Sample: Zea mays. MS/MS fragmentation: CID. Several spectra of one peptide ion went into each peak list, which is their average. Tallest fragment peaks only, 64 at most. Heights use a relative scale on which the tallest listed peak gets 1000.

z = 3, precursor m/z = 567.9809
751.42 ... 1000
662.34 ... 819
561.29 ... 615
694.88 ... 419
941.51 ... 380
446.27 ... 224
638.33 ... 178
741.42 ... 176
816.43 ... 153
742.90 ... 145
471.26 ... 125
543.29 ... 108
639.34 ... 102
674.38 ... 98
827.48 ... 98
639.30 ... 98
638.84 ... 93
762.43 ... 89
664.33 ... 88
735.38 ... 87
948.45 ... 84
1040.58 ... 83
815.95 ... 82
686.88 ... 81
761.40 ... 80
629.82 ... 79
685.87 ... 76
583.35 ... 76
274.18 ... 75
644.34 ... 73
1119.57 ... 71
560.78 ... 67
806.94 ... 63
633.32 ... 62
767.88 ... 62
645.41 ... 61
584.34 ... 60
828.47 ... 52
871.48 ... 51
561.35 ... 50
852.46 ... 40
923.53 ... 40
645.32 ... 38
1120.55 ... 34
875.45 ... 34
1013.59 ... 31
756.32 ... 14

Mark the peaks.
- 751.42: y13²⁺
- 662.34: y6
- 561.29: y5
- 694.88: y12²⁺
- 941.51: b8
- 446.27: y4
- 638.33: y11²⁺
- 742.90: y13-NH3²⁺
- 471.26: b8²⁺
- 543.29: y5-H2O
- 639.34: y11²⁺ iso2
- 638.84: y11²⁺ iso1
- 1040.58: b9
- 815.95: y14²⁺
- 761.40: y7
- 629.82: y11-NH3²⁺
- 685.87: y12-H2O²⁺
- 583.35: b5
- 644.34: y6-H2O
- 1119.57: y10
- 806.94: y14-H2O²⁺
- 584.34: b5 iso1
- 645.32: y6-NH3
- 875.45: y8

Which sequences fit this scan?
{"AELLRPFNVTDTLGR": 0.99}

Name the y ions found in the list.
y4, y5, y6, y7, y8, y10, y11, y12, y13 and y14.

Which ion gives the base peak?
Ion y13²⁺ is the peak at m/z 751.42: the last 13 residues (LLRPFNVTDTLGR), charge 2+.